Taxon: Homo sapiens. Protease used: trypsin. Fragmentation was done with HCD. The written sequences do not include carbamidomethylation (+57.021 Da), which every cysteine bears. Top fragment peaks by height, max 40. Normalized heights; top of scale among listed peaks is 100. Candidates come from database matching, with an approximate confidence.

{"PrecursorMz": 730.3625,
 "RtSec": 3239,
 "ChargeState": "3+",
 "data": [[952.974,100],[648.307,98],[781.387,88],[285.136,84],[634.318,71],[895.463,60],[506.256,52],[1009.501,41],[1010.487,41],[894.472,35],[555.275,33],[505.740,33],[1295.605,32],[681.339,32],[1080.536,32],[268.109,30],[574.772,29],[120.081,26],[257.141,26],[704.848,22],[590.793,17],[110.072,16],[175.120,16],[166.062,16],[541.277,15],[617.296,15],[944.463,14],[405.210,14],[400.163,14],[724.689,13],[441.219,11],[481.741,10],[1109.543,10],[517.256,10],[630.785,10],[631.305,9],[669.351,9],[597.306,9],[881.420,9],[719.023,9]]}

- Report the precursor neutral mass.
  Computed: 2188.066 Da. Method: (m/z − 1.00728) × 3.

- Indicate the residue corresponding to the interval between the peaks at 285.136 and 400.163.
  Spacing 115.027 -> aspartate (D), residue mass 115.027.

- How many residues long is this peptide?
  Residues: 18.

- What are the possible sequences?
  #1 FHDLRPDEVADLFQTTQ(deam)R (confidence 99%)

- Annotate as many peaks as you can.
  175.12 [y1 +R]; 405.21 [y3 +TQ(deam)]; 506.26 [y4 +T]; 634.32 [y5 +Q]; 781.39 [y6 +F]; 894.47 [y7 +L]; 1009.50 [y8 +D]; 1080.54 [y9 +A]; 895.46 [y15²⁺]; 597.31 [y15³⁺]; 952.97 [y16²⁺ +D]; 681.34 [y17³⁺ +H]; 285.14 [b2 +FH]; 400.16 [b3 +D]; 669.35 [b5 +LR]; 441.22 [b7²⁺ +PD]; 505.74 [b8²⁺ +E]; 1109.54 [b9 +V]; 555.28 [b9²⁺]; 590.79 [b10²⁺ +A]; 1295.61 [b11 +D]; 648.31 [b11²⁺]; 704.85 [b12²⁺ +L]; 617.30 [y5-NH3]; 944.46 [y16-NH3²⁺]; 257.14 [a2]; 724.69 [parent-NH3³⁺]; 110.07 [H immonium]; 120.08 [F immonium]